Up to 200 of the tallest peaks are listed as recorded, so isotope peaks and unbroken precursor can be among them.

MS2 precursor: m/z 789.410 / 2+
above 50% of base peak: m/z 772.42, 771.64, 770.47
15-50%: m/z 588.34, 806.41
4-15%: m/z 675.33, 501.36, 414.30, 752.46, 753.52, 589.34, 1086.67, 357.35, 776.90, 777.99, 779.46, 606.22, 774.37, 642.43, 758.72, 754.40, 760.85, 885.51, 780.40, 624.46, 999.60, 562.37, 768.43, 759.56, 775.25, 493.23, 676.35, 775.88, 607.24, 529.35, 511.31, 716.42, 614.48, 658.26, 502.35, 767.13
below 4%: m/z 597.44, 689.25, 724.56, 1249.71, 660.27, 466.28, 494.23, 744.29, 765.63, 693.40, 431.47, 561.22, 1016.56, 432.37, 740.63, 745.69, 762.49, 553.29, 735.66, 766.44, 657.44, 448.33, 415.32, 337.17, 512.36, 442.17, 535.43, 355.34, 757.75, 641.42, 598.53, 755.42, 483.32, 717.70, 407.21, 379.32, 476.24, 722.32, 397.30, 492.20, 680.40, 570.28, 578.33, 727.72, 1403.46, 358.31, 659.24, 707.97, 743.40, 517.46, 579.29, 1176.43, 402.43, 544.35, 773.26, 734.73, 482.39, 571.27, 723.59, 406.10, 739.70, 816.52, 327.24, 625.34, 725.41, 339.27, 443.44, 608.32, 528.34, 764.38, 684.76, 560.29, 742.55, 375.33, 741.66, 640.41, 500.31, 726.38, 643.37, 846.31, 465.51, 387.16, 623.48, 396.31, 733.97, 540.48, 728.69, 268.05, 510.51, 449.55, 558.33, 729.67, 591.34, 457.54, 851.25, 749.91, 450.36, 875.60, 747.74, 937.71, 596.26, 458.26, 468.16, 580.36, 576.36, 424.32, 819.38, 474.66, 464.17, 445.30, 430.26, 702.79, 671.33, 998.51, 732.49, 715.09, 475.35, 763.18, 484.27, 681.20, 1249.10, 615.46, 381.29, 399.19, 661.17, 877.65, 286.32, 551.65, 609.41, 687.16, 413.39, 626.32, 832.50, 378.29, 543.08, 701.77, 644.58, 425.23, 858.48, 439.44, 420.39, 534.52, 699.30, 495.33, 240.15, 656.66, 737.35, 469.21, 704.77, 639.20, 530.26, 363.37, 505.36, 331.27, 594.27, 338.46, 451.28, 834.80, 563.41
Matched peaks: 675.33 y5+, 772.42 y6+, 1086.67 y9+, 1249.71 y10+, 492.20 b4+, 693.40 b6+, 806.41 b7+, 1016.56 b9+, 657.44 y5-H2O+, 561.22 b5-H2O+, 773.26 y6+ 13C
Proposed peptide: LSQYSNIPIC(cam)NLR
Confidence in the match: 0.99
Mods: carbamidomethylation on C10
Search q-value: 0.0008
Taxon: Saccharomyces cerevisiae

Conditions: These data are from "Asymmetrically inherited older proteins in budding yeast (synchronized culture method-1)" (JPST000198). Origin (species): Saccharomyces cerevisiae. The study looks for older proteins that are asymmetrically kept by budding yeast mother cells during division. Cells were synchronized in G1 with alpha-factor mating pheromone, then grown through one cycle while newly made proteins were labelled with a stable isotope amino acid. Mother and daughter cells were then separated and analysed in three datasets, each split into fractions. Conditions of this sample: material: daughter cells; treatment: alpha-factor synchronization; time: one cell cycle after G1 release; fraction: fraction 22. Peptides were produced with trypsin as the protease. Analysis was carried out on LTQ Orbitrap. Fragment m/z values are accurate only to about 0.5.